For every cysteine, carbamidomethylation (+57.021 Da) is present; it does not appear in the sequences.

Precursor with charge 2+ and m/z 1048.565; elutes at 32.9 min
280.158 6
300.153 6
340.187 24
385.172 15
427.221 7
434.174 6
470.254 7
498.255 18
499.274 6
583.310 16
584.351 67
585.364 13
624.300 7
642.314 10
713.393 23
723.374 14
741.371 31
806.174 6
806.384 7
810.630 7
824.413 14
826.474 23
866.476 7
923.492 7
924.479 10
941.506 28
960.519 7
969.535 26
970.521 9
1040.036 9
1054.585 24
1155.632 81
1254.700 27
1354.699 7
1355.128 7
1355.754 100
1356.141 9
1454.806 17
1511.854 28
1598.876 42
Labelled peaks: y6 at 584.351 | y7 at 713.393 | y8 at 826.474 | y10 at 1054.585 | y12 at 1254.700 | y13 at 1355.754 | y14 at 1454.806 | y15 at 1511.854 | y16 at 1598.876 | y19 2+ at 969.535 | b4 at 385.172 | b5 at 498.255 | b7 at 642.314 | b8 at 741.371 | b10 at 941.506 | b12 at 1155.632 | y9-NH3 at 924.479 | y19-H2O 2+ at 960.519 | b7-H2O at 624.300 | b8-H2O at 723.374 | b9-H2O at 824.413 | b10-H2O at 923.492 | parent-NH3 2+ at 1040.036 | internal PEL at 340.187 | internal SPEL at 427.221 | internal PELSGV at 583.310
Rank 1: ASPELSGVTVTLDLEPGALAR (near certain)
Modifications: none
Elemental formula: C91H154N24O32
Share of listed intensity explained: 87%
Bond coverage: 13 of 20
Protein match: histidine kinase (pilS2, Q306N8)
Stretches of unproven order: A1-S2, P3-E4, P16-R21

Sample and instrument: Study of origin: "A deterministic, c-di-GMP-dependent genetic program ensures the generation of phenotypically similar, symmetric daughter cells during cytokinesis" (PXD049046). The biological source of the sample is Myxococcus xanthus. Sample details: material: cells; treatment: biotin 100 µM and cephalexin 35 µg/ml; time: 4 h; medium: 1% CTT liquid medium; extract: streptavidin enrichment of biotinylated proteins, on-bead tryptic digest. Proteolysis was carried out with trypsin. Measured on Orbitrap Exploris 480 (HCD).